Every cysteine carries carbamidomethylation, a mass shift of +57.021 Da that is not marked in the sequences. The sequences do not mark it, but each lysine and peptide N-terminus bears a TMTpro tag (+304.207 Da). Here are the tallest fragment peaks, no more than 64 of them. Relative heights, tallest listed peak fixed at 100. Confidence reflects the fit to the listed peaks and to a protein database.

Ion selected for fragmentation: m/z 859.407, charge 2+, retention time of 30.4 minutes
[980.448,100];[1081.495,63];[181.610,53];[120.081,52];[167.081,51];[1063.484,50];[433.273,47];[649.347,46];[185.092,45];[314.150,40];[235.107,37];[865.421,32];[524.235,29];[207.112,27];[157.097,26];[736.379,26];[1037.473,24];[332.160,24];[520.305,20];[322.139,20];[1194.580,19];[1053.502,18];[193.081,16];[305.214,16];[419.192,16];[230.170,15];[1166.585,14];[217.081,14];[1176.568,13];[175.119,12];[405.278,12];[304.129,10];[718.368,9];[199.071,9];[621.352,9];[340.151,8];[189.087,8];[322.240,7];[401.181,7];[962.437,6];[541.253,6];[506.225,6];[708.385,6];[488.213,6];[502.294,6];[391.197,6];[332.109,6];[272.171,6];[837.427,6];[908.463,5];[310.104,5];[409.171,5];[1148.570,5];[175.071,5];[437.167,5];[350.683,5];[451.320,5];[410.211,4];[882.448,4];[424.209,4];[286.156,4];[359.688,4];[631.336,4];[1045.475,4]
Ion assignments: 193.081 y2 +SS; 340.151 y3 +F; 524.235 y5 +PS; 433.273 b1 +Q; 520.305 b2 +S; 649.347 b3 +E; 736.379 b4 +S; 865.421 b5 +E; 980.448 b6 +D; 1081.495 b7 +T; 1194.580 b8 +L; 175.071 y2-18; 322.139 y3-18; 409.171 y4-18; 506.225 y5-18; 502.294 b2-18; 631.336 b3-18; 718.368 b4-18; 962.437 b6-18; 1063.484 b7-18; 1176.568 b8-18; 405.278 a1; 621.352 a3; 708.385 a4; 837.427 a5; 1053.502 a7; 1166.585 a8; 157.097 int(PS-28); 167.081 int(PS-18); 185.092 int(PS); 189.087 int(SE-28); 199.071 int(SE-18); 207.112 int(SF-28); 217.081 int(SE); 235.107 int(SF); 314.150 int(PSF-18); 332.109 int(SED); 332.160 int(PSF); 419.192 int(PSFS); 120.081 F immonium; 305.214 cleaved tag
Peptide call: QSESEDTLPSFSS
Assignment confidence: firm, 99%
PTMs: only the fixed ones | Matched intensity: 83% | Backbone bonds with an ion: 10 of 12 | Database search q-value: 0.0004 | From protein: Pleckstrin homology domain-containing family A member 3 (PLEKHA3, Q9HB20) | Residues: 288-300 | Precursor neutral mass: 1716.799 Da

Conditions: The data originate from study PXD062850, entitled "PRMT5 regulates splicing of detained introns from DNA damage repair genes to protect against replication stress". Sample origin: Homo sapiens. Sample details: material: Merkel cell carcinoma cells. The proteins underwent trypsin digestion. Note that the data were acquired on Orbitrap Eclipse with HCD fragmentation.